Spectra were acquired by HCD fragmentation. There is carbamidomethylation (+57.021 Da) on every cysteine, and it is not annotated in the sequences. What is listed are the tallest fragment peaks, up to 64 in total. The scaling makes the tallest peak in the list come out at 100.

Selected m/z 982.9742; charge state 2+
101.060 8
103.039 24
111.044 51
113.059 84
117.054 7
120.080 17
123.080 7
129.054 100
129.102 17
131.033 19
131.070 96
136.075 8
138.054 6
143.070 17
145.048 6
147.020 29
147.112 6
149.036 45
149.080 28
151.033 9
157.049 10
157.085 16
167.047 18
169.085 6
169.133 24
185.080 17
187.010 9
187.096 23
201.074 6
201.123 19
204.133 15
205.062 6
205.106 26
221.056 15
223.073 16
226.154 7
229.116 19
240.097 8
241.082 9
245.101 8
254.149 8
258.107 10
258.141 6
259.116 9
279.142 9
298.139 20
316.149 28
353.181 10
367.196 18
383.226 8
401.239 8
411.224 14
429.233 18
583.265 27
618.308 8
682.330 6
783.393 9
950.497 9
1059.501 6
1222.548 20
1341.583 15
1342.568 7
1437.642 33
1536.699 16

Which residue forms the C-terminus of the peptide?
Lysine [K].

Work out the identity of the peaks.
147.112 y1+
204.133 y2+
367.196 y3+
583.265 y5+
682.330 y6+
783.393 y7+
1059.501 y9+
1222.548 y10+
1437.642 y12+
1536.699 y13+
229.116 b2+
316.149 b3+
429.233 b4+
129.102 y1-H2O+
298.139 b3-H2O+
411.224 b4-H2O+
201.123 a2+
401.239 a4+
120.080 immonium F
136.075 immonium Y

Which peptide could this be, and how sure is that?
{"VESLVSQYFQ[Deamidated]TVTDYGK": "99%"}